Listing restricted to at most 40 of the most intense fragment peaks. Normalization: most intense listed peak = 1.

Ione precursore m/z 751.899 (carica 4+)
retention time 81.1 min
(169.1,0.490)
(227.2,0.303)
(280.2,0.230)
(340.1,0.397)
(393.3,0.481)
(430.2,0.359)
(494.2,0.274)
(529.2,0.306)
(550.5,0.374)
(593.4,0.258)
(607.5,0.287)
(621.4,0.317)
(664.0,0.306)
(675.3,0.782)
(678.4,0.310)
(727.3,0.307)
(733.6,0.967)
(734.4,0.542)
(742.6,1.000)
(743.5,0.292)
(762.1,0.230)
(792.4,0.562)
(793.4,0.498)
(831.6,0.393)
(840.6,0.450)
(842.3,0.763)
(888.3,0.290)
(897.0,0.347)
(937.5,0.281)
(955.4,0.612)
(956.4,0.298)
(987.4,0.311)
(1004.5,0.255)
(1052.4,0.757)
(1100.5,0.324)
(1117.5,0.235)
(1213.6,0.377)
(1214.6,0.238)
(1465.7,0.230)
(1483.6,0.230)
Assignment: not identified
Precursor neutral mass: 3003.567 Da

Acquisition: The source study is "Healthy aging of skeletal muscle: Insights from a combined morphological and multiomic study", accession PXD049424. The analysed material came from Homo sapiens. Sample details: material: skeletal muscle biopsy; clinical group: healthy (no neuromuscular disorder); extract: whole tissue protein lysate, tryptic digest. The digestion used trypsin. Mass spectrometer Orbitrap Fusion Lumos, fragmentation HCD. Fragments were measured at unit resolution, so match them within 0.5 m/z.